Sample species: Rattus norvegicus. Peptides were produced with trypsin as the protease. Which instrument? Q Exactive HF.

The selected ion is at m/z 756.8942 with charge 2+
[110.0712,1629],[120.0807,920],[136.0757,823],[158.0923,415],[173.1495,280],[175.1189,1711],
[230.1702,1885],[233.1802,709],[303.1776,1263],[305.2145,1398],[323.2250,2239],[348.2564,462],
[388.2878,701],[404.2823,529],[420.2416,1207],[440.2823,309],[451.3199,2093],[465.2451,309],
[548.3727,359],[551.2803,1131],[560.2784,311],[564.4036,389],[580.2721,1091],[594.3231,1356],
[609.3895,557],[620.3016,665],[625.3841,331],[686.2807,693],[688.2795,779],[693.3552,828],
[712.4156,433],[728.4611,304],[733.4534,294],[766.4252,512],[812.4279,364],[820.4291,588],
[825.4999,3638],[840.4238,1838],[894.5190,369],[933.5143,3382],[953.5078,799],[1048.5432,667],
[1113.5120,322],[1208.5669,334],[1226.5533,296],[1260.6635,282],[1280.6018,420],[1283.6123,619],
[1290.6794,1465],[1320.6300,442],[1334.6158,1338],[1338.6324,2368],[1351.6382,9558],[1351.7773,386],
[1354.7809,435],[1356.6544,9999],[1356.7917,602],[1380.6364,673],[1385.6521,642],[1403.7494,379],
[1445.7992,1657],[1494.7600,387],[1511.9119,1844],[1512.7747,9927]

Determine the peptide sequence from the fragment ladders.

The neutral mass of the precursor (m/z 756.8942, 2+) is 1511.774 Da.

Here is the y series, read from the C-terminus and starting from water plus a proton (19.018):
y1 175.1189: +156.1011 = R
y ion 303.1776: +128.0587 = a gap (could be Q, or A + G, in either order)
y ion 560.2784: +257.1008 = a gap (could be A + W, or C(+57.02) + P, or E + Q, in either order)
y ion 820.4291: +260.1507 = a gap (could be F + L/I, in either order)
y ion 933.5143: +113.0852 = L/I
y ion 1048.5432: +115.0289 = D
Last y -> MH+ (whole peptide): 464.24 = C(+57.02) with the terminal +304.21

b ladder from the N-terminus, baseline proton = 1.007:
b1 465.2451: +464.2378 = C(+57.02) with the terminal +304.21
b2 580.2721: +115.0270 = D
b3 693.3552: +113.0831 = L/I
b4 840.4238: +147.0686 = F
b5 953.5078: +113.0840 = L/I

These steps get as far as (tmtpro)-C(cam)DLFL[257.1008][128.0587]R, leaving the gaps open. Read L as L or I.

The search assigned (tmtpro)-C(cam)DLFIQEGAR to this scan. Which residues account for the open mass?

The gap of 257.1008 is QE, calculated 257.101.
The gap of 128.0587 is GA, calculated 128.059.
Whole peptide: calculated 1511.773 Da, measured 1511.774.

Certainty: very strong, 99%
Matched peaks: 120.0807 = immonium F, 158.0923 = y1-NH3, 175.1189 = y1, 303.1776 = y3, 305.2145 = whole tag, 465.2451 = b1, 560.2784 = y5, 580.2721 = b2, 693.3552 = b3, 812.4279 = a4, 820.4291 = y7, 840.4238 = b4, 933.5143 = y8, 953.5078 = b5, 1048.5432 = y9, 1512.7747 = prec